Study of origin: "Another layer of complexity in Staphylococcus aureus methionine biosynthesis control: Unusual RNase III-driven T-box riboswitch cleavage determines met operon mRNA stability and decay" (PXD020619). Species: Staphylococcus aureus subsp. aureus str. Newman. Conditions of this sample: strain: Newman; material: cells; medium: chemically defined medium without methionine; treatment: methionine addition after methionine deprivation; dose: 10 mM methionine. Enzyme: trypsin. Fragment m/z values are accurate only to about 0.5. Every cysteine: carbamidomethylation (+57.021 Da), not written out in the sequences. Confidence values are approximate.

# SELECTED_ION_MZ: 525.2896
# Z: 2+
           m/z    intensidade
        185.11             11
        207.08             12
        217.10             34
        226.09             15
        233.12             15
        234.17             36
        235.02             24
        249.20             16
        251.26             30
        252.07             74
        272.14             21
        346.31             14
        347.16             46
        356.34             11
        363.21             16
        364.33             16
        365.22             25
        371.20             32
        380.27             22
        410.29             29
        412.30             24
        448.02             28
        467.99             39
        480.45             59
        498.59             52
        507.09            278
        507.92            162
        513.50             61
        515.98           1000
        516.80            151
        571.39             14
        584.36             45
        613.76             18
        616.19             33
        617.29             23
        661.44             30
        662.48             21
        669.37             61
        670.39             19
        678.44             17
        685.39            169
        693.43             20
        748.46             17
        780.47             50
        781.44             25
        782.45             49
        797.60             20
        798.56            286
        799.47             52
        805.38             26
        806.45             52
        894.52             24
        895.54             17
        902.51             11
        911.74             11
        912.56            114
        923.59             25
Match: HNITATINR(+10)
Assignment confidence: almost certain, 99%
Other candidates: none
Mods: a heavy SILAC label on R9
Chemical formula: C37[13C]6H74N12[15N]4O14
Intensity explained: 54%
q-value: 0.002
Source protein: Glutamate-1-semialdehyde 2,1-aminomutase 2 (hemL2, A6QI46)
Position in protein: 345-353
Taxon: Staphylococcus aureus
Fragment ions: y1 185.11; y3 412.30; y5 584.36; y6 685.39; y7 798.56; y8 912.56; b2 252.07; b3 365.22; y7-H2O 780.47; y8-H2O 894.52; b2-H2O 234.17; b3-H2O 347.16; p-H2O²⁺ 515.98; y7 M+1 799.47